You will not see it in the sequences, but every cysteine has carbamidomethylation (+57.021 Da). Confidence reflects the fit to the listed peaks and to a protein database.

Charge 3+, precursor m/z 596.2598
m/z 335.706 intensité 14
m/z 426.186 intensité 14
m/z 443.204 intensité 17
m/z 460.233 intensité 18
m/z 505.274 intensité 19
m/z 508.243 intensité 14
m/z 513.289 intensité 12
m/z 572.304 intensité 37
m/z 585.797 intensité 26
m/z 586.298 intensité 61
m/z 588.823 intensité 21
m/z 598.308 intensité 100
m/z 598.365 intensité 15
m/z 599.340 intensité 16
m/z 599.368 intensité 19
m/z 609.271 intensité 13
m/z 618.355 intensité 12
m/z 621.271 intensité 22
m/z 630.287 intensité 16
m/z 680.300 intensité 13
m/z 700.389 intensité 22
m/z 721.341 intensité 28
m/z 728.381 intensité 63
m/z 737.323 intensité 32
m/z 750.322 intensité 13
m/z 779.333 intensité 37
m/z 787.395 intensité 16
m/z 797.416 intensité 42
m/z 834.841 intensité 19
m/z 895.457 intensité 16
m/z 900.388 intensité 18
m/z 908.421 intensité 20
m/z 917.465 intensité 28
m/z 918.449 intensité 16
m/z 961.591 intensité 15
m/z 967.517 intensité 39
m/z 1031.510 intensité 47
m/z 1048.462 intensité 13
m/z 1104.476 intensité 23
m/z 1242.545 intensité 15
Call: TQGCVHGFYGASSMER
Certainty: probable, 90%
Mods: only the fixed ones
Precursor error: +0.7 ppm
Intensity explained: 18%
Cleavages seen: 7 of 15
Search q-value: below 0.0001
Neutral mass: 1785.758 Da
Residues whose order the peaks leave open: T1-Q2, G3-V5, G7-F8, S12-R16
Annotation: y(5)+ (609.27); y(11)++ (621.27); y(6)+ (680.30); y(7)+ (737.32); y(14)++ (779.33); y(15)-NH3++ (834.84); y(8)+ (900.39); y(10)+ (1104.48)

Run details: This one is from Arabidopsis thaliana. The study asks how the kinetochore protein KNL2 is degraded in Arabidopsis and tests the role of the APC/C ubiquitin ligase. Tagged KNL2 was affinity-purified from Arabidopsis suspension cells, and the co-purified proteins were identified by gel-based LC-MS/MS to find interaction partners, including ubiquitin-pathway proteins. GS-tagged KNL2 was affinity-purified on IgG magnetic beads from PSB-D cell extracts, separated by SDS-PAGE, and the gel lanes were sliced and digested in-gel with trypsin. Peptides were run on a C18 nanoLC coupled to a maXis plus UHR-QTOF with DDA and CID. Sample details: extract: IgG bead affinity purification, in-gel tryptic digest. The protease used was trypsin. The experiment used maXis as its mass spectrometer.